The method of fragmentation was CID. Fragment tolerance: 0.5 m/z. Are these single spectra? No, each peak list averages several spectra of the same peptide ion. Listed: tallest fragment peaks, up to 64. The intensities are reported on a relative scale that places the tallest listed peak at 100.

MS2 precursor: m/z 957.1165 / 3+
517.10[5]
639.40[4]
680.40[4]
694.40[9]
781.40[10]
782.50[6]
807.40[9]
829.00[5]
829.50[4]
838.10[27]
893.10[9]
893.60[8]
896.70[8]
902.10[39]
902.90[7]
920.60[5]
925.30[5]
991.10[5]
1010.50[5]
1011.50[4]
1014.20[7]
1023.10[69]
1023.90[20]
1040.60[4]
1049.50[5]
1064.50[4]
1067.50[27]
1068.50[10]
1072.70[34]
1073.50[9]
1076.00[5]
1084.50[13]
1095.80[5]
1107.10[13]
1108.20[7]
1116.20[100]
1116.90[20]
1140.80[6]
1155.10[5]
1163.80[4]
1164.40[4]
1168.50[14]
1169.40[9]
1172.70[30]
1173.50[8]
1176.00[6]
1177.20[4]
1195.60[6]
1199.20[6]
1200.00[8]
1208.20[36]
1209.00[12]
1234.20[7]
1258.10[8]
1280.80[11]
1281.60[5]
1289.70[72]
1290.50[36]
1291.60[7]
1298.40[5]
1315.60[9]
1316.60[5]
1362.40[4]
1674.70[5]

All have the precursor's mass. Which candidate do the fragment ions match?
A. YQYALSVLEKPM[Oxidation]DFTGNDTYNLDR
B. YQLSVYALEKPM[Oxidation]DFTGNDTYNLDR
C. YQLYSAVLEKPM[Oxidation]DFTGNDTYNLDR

Answer: A

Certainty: 99%
Fragment annotation: y5+ (680.40), y6+ (781.40), y8+ (1010.50), y10+ (1168.50), y11+ (1315.60), y14+ (1674.70), y14++ (838.10), y17++ (1023.10), y18++ (1072.70), y19++ (1116.20), y20++ (1172.70), y21++ (1208.20), y22++ (1289.70), b5+ (639.40), b10+ (1195.60), b19++ (1095.80), b21++ (1234.20), y14-H2O++ (829.00), y19-H2O++ (1107.10), y21-H2O++ (1199.20), y22-H2O++ (1280.80), b7-H2O+ (807.40), b15-H2O++ or y15-H2O++ (893.10), y15++ or b15++ (902.10), y9+ or b9+ (1067.50), y6+ iso1 (782.50), y10+ iso1 (1169.40), y11+ iso1 (1316.60)